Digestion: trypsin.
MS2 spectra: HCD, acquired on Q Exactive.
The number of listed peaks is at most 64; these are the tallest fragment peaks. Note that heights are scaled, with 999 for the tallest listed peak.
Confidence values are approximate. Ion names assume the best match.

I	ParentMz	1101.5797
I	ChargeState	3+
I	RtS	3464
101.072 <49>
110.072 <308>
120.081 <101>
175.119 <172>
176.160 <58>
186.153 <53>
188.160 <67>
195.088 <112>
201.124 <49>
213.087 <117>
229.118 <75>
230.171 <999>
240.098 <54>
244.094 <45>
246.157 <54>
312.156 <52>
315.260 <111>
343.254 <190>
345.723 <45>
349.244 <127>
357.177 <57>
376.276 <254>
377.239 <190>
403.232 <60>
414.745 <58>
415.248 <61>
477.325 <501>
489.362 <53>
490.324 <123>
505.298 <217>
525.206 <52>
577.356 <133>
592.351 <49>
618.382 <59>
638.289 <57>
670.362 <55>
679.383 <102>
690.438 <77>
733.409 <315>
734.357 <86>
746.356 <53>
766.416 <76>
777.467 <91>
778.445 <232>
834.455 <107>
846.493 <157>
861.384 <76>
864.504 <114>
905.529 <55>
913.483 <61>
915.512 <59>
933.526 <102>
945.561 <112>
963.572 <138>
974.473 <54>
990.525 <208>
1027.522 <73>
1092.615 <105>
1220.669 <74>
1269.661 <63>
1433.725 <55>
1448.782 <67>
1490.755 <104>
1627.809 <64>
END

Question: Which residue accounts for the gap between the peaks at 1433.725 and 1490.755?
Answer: The separation is 57.030, consistent with glycine (G) at residue mass 57.021.

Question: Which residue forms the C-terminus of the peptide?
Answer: R = arginine.

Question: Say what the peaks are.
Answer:
ion	m/z
y1	175.119
y3	403.232
y5	679.383
y6	778.445
y8	990.525
y12	1433.725
y13	1490.755
y14	1627.809
b1	343.254
b2	490.324
b3	577.356
b4	690.438
b5	777.467
b6	864.504
b7	963.572
b8	1092.615
b9	1220.669
b11	1448.782
b6-H2O	846.493
b7-H2O	945.561
b17-NH3(2+)	1027.522
a1	315.260
internal-PDV	312.156
internal-VEQ	357.177
imm(Q)	101.072
imm(H)	110.072
imm(F)	120.081
cleaved tag	230.171

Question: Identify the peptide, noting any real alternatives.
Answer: (tmt)-LFSLSSVEQLDQVHGSNEIPDVYIVER
Conf.: 99%
Likely co-fragmented peptide: (tmt)-FQLDTVLQNFSSDTK(tmt), 2+, precursor 1101.10. Ions: y1 376.276, y2 477.325, b2 505.298, y3 592.351, b3 618.382, b4 733.409, y5 766.416, b5 834.455, y6 913.483, b6 933.526